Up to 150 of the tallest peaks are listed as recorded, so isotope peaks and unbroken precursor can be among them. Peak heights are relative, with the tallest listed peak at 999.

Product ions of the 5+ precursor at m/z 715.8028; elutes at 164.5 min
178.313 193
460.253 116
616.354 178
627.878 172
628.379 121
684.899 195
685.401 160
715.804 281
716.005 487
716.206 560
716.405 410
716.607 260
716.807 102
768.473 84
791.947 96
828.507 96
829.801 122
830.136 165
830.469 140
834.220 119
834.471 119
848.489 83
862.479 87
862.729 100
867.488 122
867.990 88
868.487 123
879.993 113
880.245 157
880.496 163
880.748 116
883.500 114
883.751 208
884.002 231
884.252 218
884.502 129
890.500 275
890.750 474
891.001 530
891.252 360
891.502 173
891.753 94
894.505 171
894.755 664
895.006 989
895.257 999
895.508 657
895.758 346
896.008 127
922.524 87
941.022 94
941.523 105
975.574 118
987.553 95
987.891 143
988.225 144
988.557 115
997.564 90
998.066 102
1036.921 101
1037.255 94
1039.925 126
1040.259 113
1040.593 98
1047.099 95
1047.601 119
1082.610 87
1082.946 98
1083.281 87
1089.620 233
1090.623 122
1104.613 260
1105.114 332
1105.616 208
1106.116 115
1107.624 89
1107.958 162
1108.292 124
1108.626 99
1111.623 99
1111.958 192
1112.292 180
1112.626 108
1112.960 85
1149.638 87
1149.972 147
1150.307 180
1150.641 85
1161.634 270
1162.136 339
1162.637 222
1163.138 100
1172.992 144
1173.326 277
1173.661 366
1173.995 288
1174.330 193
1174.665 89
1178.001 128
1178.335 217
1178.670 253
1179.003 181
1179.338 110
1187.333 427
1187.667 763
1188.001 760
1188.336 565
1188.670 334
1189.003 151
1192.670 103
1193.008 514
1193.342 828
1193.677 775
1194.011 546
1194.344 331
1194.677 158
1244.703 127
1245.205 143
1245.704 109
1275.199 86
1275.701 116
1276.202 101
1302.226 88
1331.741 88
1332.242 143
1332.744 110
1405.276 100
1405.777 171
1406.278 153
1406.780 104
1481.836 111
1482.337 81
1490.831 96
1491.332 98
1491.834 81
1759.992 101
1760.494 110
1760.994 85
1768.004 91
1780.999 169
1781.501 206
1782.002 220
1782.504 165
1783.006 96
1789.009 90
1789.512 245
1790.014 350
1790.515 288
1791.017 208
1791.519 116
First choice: LNSQRLVFNRPFLMFIVDNNILFLGKVNRP, probability 0.99
Mods: none; Calculated monoisotopic mass: 3573.9759 Da; Cleavages seen: 16 of 29; Source protein: Plasma serine protease inhibitor (SERPINA5, P05154); Protein's organism: Homo sapiens; Order not fixed by the main ion series: L1-Q4, L6-V7, R10-L13, N20-I21, L24-N28, R29-P30
Matched peaks:
| m/z | ion |
|---|---|
| 627.88 | z11++ |
| 684.90 | z12++ |
| 791.95 | z14++ |
| 848.49 | z15++ |
| 987.55 | z17++ |
| 829.80 | z21+++ |
| 460.25 | c4 |
| 616.35 | c5 |
| 828.51 | c7 |
| 975.57 | c8 |
| 1089.62 | c9 |
| 867.49 | c14++ |
| 941.02 | c15++ |
| 997.56 | c16++ |
| 1047.10 | c17++ |
| 1104.61 | c18++ |
| 1161.63 | c19++ |
| 1275.20 | c21++ |
| 1331.74 | c22++ |
| 1405.28 | c23++ |
| 1107.62 | c28+++ |
| 768.47 | z7+H |
| 715.80 | parent^5 |
| 894.51 | parent++++ |
| 628.38 | z11++ isotope |
| 685.40 | z12++ isotope |
| 716.01 | parent^5 isotope |
| 716.21 | parent^5 2nd isotope |
| 716.41 | parent^5 3rd isotope |
| 830.14 | z21+++ isotope |
| 830.47 | z21+++ 2nd isotope |
| 867.99 | c14++ isotope |
| 868.49 | c14++ 2nd isotope |
| 894.76 | parent++++ isotope |
| 895.01 | parent++++ 2nd isotope |
| 895.26 | parent++++ 3rd isotope |
| 941.52 | c15++ isotope |
| 998.07 | c16++ isotope |
| 1047.60 | c17++ isotope |
| 1090.62 | c9 isotope |
| 1105.11 | c18++ isotope |
| 1105.62 | c18++ 2nd isotope |
| 1106.12 | c18++ 3rd isotope |
| 1107.96 | c28+++ isotope |
| 1108.29 | c28+++ 2nd isotope |
| 1108.63 | c28+++ 3rd isotope |
| 1162.14 | c19++ isotope |
| 1162.64 | c19++ 2nd isotope |
| 1163.14 | c19++ 3rd isotope |
| 1275.70 | c21++ isotope |
| 1276.20 | c21++ 2nd isotope |
| 1332.24 | c22++ isotope |
| 1332.74 | c22++ 2nd isotope |
| 1405.78 | c23++ isotope |
| 1406.28 | c23++ 2nd isotope |
| 1406.78 | c23++ 3rd isotope |

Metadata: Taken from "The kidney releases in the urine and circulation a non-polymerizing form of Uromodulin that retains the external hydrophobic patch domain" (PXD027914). The sample under study is from Homo sapiens. Conditions of this sample: method: Orbitrap Fusion Lumos, trypsin digest, EThcD. The digesting enzyme was trypsin. The method of fragmentation was EThcD.